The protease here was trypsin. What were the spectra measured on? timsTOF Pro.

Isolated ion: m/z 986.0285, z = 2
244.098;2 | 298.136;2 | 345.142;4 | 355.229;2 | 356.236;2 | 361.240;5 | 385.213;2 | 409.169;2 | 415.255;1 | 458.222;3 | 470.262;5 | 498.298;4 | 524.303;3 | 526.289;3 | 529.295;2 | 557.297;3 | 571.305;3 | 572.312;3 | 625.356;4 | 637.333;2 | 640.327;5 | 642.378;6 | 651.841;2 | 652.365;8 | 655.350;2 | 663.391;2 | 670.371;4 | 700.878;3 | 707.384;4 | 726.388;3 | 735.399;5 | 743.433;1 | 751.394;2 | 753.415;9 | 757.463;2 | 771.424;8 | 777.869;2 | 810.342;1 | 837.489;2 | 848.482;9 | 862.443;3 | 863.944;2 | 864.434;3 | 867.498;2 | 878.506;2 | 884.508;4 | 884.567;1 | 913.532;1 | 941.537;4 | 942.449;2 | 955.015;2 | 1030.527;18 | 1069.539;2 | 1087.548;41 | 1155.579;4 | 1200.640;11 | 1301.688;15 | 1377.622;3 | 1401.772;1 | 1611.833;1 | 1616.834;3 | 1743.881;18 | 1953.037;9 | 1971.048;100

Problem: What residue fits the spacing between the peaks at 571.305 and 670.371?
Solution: The residue mass of valine (V) is 99.068, which matches the gap of 99.066.

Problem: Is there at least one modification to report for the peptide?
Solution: Nope.

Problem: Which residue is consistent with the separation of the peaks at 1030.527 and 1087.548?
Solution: Subtraction gives 57.021, which matches the residue mass of glycine (G) (57.021).

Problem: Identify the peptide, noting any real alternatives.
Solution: LLQDTVTLGPANSYHTLK
Assignment confidence: firm

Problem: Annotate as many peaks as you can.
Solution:
  345.142 int(QDT)
  355.229 b3
  361.240 y3
  415.255 int(TVTL)
  458.222 int(LQDT)
  470.262 b4
  498.298 y4
  571.305 b5
  642.378 a6
  652.365 b6-H2O
  670.371 b6
  700.878 y13^2+
  751.394 y14^2+
  753.415 b7-H2O
  771.424 b7
  862.443 y7
  863.944 y16-H2O^2+
  864.434 y16-NH3^2+
  867.498 b8-NH3
  884.508 b8
  913.532 a9
  941.537 b9
  1030.527 y9
  1069.539 y10-H2O
  1087.548 y10
  1200.640 y11
  1301.688 y12
  1616.834 y15
  1971.048 parent

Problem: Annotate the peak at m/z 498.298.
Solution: m/z 498.298 is identified as y4, representing the last 4 residues (HTLK), charge 1+.

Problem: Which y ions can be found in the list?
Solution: y3, y4, y7, y9, y10, y11, y12, y13, y14 and y15.

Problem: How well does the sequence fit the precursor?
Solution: m/z calculated: 986.0309. Resulting error: -2.5 ppm.

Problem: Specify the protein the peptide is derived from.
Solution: Venom factor isoform X1 (LOC106592053, A0ABM3DZ83, Salmo salar), residues 111 to 128; it is shared, with other genes numbering 1.